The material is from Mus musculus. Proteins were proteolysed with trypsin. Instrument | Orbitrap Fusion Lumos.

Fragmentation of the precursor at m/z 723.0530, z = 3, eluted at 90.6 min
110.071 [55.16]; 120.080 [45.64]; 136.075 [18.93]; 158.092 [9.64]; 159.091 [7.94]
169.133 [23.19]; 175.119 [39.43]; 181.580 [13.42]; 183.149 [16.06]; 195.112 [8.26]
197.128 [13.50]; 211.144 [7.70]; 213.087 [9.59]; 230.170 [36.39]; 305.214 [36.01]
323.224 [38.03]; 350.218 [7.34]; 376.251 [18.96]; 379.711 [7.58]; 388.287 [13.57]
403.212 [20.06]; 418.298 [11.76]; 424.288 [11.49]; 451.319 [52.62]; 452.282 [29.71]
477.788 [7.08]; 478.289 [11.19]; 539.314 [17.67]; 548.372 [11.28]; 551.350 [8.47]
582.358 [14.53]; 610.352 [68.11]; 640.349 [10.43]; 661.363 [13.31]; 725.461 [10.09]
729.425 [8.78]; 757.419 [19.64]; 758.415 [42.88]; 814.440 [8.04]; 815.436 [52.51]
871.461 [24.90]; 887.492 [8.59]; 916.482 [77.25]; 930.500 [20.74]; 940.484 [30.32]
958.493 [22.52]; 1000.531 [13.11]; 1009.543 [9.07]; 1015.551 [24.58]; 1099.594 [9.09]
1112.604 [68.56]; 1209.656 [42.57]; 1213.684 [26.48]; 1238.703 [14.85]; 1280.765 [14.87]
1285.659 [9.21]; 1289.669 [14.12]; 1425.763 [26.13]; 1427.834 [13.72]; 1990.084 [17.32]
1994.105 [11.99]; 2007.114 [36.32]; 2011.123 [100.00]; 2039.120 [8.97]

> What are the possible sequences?
[+304.2071]-FSAFGGSPPVTGPGSASALR
Confidence: 0.99

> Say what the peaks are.
120.080 = Imm-F | 158.092 = y1-NH3 | 169.133 = int(PV-CO) | 175.119 = y1 | 195.112 = int(PP) | 197.128 = int(PV) | 305.214 = whole tag | 379.711 = y8^2+ | 424.288 = a1 | 452.282 = b1 | 539.314 = b2 | 582.358 = a3 | 610.352 = b3 | 661.363 = y7 | 729.425 = a4 | 757.419 = b4 | 758.415 = y8 | 814.440 = b5 | 815.436 = y9 | 871.461 = b6 | 916.482 = y10 | 930.500 = a7 | 940.484 = b7-H2O | 958.493 = b7 | 1015.551 = y11 | 1112.604 = y12 | 1209.656 = y13

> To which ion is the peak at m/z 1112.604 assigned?
The m/z 1112.604 peak is y12, meaning the last 12 residues (PVTGPGSASALR), charge 1+.